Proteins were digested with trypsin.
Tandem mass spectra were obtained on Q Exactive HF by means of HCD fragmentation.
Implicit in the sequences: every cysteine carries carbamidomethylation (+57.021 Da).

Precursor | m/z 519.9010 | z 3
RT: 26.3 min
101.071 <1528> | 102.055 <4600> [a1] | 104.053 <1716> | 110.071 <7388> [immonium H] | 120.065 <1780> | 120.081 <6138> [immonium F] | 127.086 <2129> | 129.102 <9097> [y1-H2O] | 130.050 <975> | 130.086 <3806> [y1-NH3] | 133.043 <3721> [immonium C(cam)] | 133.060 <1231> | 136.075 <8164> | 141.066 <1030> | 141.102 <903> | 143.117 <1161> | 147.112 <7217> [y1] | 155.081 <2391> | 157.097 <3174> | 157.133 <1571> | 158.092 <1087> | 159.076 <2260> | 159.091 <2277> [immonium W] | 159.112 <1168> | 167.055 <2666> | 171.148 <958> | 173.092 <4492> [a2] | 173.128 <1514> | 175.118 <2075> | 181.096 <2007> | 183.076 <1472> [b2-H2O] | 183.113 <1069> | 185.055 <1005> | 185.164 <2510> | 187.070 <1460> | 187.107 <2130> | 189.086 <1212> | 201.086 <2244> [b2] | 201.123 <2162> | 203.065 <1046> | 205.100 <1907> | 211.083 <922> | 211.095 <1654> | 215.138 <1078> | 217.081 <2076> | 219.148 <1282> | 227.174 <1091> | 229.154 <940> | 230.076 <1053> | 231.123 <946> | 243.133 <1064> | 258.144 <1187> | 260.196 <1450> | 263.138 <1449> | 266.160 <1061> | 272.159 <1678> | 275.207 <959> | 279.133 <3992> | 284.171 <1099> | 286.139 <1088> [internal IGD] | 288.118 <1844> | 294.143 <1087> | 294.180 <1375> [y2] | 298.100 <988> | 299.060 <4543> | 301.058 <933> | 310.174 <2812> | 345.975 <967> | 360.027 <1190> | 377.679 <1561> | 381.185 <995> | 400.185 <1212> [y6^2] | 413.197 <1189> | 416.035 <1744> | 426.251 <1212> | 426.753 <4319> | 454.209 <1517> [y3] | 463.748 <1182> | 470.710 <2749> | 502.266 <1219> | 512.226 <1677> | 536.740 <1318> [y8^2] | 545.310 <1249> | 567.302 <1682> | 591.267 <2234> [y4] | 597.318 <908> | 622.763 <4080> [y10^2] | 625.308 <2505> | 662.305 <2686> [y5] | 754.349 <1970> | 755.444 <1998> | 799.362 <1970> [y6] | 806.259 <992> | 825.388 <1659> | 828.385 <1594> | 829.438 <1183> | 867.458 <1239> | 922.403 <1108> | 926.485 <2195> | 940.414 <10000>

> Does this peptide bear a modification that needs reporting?
No, nothing to report.

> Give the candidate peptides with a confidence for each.
EAIGDSWHAHCFK (0.99)